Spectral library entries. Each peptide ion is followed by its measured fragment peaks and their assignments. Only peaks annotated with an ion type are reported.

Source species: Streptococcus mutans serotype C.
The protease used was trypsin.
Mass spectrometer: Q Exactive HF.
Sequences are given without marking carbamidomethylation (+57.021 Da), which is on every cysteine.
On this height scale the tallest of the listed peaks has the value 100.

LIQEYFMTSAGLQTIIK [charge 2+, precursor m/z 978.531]
[
136.076(45) <imm(Y)>
147.113(43) <y1>
199.180(49) <a2>
212.104(16) <internal QT-H2O>
227.176(25) <b2>
230.114(20) <internal QT>
242.149(44) <internal IQ>
258.109(67) <internal QE>
260.197(15) <y2>
355.235(27) <b3>
371.191(15) <internal IQE>
421.173(23) <internal QEY>
474.329(17) <y4>
484.276(23) <b4>
772.492(61) <y7>
843.534(18) <y8>
930.556(24) <y9>
1031.614(89) <y10>
1162.643(69) <y11>
1309.717(100) <y12>
]
Match confidence: 99%

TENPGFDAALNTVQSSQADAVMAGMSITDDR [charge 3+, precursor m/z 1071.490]
[
228.135(5) <internal LN>
231.096(26) <b2>
290.145(43) <y2>
302.149(6) <internal PGF>
345.140(14) <b3>
405.172(10) <y3>
417.175(25) <internal PGFD>
488.215(12) <y4-H2O>
489.198(15) <y4-NH3>
506.221(27) <y4>
559.249(9) <internal PGFDAA>
602.272(5) <y5-NH3>
619.304(12) <y5>
646.282(6) <b6>
706.336(40) <y6>
832.344(10) <b8>
837.381(22) <y7>
894.398(100) <y8>
903.382(20) <b9>
965.432(76) <y9>
999.439(10) <b10-NH3>
1096.472(100) <y10>
1195.542(40) <y11>
1214.525(9) <b12-NH3>
1266.583(24) <y12>
1313.586(9) <b13-NH3>
1330.613(6) <b13>
1381.609(32) <y13>
1452.653(23) <y14>
]
Match confidence: 99%